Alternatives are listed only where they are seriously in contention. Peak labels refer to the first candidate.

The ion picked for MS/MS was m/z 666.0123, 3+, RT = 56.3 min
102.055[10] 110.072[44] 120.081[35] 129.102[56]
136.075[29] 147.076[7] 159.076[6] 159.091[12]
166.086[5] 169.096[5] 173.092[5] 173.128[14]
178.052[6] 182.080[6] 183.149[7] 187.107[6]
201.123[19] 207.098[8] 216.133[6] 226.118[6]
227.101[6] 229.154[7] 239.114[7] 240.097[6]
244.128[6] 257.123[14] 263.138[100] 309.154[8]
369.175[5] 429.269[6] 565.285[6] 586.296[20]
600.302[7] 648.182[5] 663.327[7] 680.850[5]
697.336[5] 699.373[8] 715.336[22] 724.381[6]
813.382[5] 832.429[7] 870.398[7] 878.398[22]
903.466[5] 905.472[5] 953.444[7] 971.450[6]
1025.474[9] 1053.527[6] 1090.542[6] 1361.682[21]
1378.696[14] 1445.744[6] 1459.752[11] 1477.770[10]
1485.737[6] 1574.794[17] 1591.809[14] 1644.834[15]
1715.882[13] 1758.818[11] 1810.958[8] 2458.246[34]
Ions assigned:
166.086 y1 +F
263.138 y2 +P
257.123 b3 +QAG
1378.696 b14
1477.770 b15 +V
1591.809 b16 +N
715.336 y7-NH3
239.114 b3-H2O
240.097 b3-NH3
903.466 b9-NH3
1361.682 b14-NH3
680.850 b14-H2O(2+)
1459.752 b15-H2O
1574.794 b16-NH3
1644.834 b17-H2O
1715.882 b18-H2O
159.076 internal-GT
169.096 internal-AP
216.133 internal-SK
110.072 immonium H
120.081 immonium F
ID: QAGTSKPLHSSGINVNAAPF
Estimated confidence: 90%
Mods: none
Chemical formula: C87H138N26O28
Calculated mass: 1995.0174 Da
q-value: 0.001
Organism: Mus musculus
Stretches of unproven order: Q1-G3, T4-N14

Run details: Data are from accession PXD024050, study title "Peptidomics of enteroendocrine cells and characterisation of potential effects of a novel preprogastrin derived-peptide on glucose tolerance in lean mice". The material is from Mus musculus. Digestion enzyme: none used. Measurements were performed with Q Exactive as the instrument.